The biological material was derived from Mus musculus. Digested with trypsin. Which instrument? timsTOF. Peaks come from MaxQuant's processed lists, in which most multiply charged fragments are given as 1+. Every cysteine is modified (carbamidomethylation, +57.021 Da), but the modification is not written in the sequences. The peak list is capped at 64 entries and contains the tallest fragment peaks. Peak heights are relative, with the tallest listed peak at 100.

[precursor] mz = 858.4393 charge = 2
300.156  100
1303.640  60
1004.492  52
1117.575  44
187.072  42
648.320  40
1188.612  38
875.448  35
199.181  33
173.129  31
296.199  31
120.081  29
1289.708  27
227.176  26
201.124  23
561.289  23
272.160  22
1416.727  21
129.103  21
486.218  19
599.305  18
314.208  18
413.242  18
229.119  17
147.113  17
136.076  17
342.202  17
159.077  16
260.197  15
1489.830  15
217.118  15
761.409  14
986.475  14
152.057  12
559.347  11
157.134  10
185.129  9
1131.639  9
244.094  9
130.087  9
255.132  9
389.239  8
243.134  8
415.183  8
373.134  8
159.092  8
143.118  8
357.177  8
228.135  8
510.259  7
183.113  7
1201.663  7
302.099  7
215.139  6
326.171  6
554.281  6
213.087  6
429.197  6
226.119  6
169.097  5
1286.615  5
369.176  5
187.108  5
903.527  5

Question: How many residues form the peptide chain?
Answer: A total of 16 residues.

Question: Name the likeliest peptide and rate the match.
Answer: DAILDALENLSGDELK - 99%

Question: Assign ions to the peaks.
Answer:
300.156: b3
1303.640: y12
1004.492: y9
1117.575: y10
187.072: b2
648.320: y6
1188.612: y11
875.448: y8
199.181: IL-28 internal
173.129: LS-28 internal
227.176: IL internal
201.124: LS internal
561.289: y5
272.160: a3
1416.727: y13
129.103: y1-18
599.305: b6
413.242: b4
229.119: LD internal
147.113: y1
342.202: ILD internal
159.077: a2
260.197: y2
761.409: y7
986.475: y9-18
157.134: AI-28 internal
185.129: AI internal
244.094: EN internal
130.087: y1-17
389.239: y3
243.134: LE internal
415.183: GDEL internal
357.177: LEN internal
228.135: NL internal
510.259: b5-18
183.113: LS-18 internal
302.099: GDE internal
215.139: LE-28 internal
429.197: DALE internal
1286.615: y12-17

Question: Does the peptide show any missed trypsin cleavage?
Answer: There are none.

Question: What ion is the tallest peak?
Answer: It is b3 at m/z 300.156: the first 3 residues (DAI), charge 1+.

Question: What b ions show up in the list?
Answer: b2, b3, b4 and b6.